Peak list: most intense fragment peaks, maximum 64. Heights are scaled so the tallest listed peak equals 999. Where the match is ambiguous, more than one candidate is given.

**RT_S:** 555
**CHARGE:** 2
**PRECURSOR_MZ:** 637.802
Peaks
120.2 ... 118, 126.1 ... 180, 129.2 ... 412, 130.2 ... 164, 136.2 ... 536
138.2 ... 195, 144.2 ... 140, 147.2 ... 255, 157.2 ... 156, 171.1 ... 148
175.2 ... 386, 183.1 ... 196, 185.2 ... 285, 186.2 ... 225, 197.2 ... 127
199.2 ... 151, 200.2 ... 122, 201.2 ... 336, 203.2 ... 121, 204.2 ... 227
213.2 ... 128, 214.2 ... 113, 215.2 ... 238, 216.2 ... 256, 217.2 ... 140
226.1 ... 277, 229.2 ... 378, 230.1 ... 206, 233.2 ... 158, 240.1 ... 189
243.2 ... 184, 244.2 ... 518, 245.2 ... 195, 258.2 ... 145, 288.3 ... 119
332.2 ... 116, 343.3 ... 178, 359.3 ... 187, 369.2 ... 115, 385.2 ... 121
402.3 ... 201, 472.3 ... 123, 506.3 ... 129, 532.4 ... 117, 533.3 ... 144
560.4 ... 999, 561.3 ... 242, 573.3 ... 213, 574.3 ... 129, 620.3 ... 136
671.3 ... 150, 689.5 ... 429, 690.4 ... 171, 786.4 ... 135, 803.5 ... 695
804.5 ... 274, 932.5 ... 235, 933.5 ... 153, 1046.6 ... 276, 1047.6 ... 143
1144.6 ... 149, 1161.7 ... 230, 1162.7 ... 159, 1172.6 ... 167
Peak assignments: 175.2 -> y1 +R, 288.3 -> y2 +L, 402.3 -> y3 +N, 560.4 -> y5 +GT, 689.5 -> y6 +E, 803.5 -> y7 +N, 932.5 -> y8 +E, 1046.6 -> y9 +N, 1161.7 -> y10 +D, 229.2 -> b2 +LD, 343.3 -> b3 +N, 472.3 -> b4 +E, 157.2 -> y1-H2O, 1144.6 -> y10-NH3, 201.2 -> a2, 561.3 -> y5 iso1, 690.4 -> y6 iso1, 804.5 -> y7 iso1, 933.5 -> y8 iso1, 1047.6 -> y9 iso1, 1162.7 -> y10 iso1
Sequences that fit: {"LDNENEGTNLR": "confident, 99%"}
Mods: none | Molecular formula: C50H83N17O22 | Calculated mass: 1273.5899 Da | Intensity explained: 42% | Cleavages seen: 9 of 10 | Organism: Apis mellifera | Neutral mass: 1273.589 Da | Order not shown by the fragments: G7-T8

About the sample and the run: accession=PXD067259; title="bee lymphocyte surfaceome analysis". organism=Apis mellifera. The sample: material: hemocytes; extract: cell-surface tryptic shaving peptides. For digestion, trypsin was used. Note that the data were acquired on Orbitrap Exploris 240 with HCD fragmentation. Expect fragment mass errors of up to 0.5 m/z.